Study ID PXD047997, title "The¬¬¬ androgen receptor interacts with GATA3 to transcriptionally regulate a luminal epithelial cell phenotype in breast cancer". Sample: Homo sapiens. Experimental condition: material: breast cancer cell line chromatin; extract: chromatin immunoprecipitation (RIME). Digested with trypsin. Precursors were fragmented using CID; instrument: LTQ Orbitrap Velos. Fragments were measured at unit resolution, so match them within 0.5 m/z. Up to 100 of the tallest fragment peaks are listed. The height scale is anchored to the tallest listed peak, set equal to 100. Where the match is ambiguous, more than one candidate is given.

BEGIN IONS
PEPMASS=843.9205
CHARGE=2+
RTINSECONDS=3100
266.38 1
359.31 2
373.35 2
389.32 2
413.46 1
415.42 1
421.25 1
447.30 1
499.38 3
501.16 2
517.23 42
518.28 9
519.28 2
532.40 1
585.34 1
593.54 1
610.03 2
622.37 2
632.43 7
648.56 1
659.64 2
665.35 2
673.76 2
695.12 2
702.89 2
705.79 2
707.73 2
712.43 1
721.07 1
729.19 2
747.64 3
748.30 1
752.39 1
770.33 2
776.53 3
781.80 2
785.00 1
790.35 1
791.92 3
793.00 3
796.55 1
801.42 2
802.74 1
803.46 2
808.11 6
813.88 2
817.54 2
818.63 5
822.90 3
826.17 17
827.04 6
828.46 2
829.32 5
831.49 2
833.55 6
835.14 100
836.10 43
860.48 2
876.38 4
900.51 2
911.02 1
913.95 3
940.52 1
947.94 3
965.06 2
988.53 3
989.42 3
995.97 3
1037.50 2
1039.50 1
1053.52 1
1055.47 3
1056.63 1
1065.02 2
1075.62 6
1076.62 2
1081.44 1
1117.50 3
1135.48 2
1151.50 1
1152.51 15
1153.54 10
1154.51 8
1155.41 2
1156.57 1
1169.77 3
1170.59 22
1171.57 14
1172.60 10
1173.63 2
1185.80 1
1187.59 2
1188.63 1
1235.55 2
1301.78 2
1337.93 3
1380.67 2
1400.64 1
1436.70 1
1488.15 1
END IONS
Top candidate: no peptide assigned
Neutral mass: 1685.826 Da